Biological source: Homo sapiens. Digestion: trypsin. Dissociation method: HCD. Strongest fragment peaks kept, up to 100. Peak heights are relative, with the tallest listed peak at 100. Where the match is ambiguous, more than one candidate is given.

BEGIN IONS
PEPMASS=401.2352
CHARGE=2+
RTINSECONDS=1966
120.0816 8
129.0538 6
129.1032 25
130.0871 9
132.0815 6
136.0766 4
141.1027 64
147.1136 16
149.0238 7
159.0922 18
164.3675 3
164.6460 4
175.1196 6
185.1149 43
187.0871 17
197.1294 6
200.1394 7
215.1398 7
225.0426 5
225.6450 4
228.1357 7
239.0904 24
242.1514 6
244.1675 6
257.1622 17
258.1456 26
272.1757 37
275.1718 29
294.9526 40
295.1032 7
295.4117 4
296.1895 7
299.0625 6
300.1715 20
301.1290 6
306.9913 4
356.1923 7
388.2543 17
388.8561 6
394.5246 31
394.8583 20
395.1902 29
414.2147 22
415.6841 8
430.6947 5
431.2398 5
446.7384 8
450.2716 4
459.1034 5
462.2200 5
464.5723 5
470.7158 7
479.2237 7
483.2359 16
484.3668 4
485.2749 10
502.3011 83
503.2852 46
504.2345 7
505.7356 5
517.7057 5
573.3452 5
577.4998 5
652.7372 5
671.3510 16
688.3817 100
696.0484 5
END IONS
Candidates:
  IWNLQK [0.60]
  LWNLQK [0.25]
  LWNIQK [0.10]
Identified fragments, assuming the first: 129.1032 is y1-H2O, 130.0871 is y1-NH3, 147.1136 is y1, 159.0922 is immonium W, 257.1622 is y2-H2O, 258.1456 is y2-NH3, 272.1757 is a2, 275.1718 is y2, 300.1715 is b2, 356.1923 is int. NLQ, 388.2543 is y3, 414.2147 is b3, 485.2749 is y4-NH3, 502.3011 is y4, 671.3510 is y5-NH3, 688.3817 is y5